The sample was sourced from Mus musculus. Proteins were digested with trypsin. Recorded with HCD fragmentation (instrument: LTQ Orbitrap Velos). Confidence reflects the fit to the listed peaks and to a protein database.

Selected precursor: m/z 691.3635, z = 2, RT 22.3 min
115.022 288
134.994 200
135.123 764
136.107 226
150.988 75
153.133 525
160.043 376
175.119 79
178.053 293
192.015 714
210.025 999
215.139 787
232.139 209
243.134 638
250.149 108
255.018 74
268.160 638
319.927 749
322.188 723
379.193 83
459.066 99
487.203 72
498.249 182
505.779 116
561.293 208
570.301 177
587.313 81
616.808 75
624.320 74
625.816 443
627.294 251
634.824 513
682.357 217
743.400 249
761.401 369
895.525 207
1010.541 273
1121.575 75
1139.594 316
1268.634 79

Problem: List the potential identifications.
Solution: IEEDK[+6.0201]K[+6.0201]ETEDK[+6.0201]
Confidence: near certain
Also possible: n/a

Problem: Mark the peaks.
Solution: {"y1-H2O": 135.123, "y1-NH3": 136.107, "y1": 153.133, "a2": 215.139, "b2": 243.134, "y2-H2O": 250.149, "y2": 268.160, "y3-H2O": 379.193, "b4": 487.203, "y4": 498.249, "y8 2+": 505.779, "y9-H2O 2+": 561.293, "y9 2+": 570.301, "y10-H2O 2+": 625.816, "y5": 627.294, "y10 2+": 634.824, "parent-H2O 2+": 682.357, "y6-H2O": 743.400, "y6": 761.401, "y7": 895.525, "y8": 1010.541, "y9-H2O": 1121.575, "y9": 1139.594, "y10": 1268.634}